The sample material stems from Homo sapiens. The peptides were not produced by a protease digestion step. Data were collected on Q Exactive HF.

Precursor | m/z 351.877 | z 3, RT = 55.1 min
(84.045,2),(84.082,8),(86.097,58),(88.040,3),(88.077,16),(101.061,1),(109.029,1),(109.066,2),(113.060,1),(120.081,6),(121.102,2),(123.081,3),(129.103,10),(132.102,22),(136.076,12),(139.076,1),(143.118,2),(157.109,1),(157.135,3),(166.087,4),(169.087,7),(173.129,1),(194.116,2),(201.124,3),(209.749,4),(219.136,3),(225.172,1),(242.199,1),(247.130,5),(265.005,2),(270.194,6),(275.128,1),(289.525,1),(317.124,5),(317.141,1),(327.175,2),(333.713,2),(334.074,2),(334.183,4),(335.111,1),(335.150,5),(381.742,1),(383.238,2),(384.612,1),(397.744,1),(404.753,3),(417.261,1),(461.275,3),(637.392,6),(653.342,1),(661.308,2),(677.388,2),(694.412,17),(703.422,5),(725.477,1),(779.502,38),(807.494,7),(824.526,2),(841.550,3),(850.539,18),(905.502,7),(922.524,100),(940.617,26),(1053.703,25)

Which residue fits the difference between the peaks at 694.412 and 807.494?
Gap: 113.082 | Match: leucine or isoleucine (L/I) | Residue mass: 113.084

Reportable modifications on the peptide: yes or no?
No modification to report.

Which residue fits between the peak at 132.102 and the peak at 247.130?
Spacing 115.028 -> aspartate (D), residue mass 115.027.

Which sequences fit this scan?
{"RIPNRGIDL": 0.99}

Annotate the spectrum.
132.102 = y1, 247.130 = y2, 270.194 = b2, 637.392 = b5, 694.412 = b6, 807.494 = b7, 922.524 = b8, 677.388 = b6-NH3, 905.502 = b8-NH3, 242.199 = a2, 779.502 = a7, 653.342 = int PNRGID, 86.097 = L/I immonium, 88.040 = D immonium

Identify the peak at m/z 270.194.
The peak at m/z 270.194 belongs to b2, i.e. the first 2 residues (RI), charge 1+.

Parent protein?
Matrin-3 (MATR3, P43243), residues 578 to 586.

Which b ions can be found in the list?
b2, b5, b6, b7 and b8.

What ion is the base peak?
That peak, m/z 922.524, is b8: the first 8 residues (RIPNRGID), charge 1+.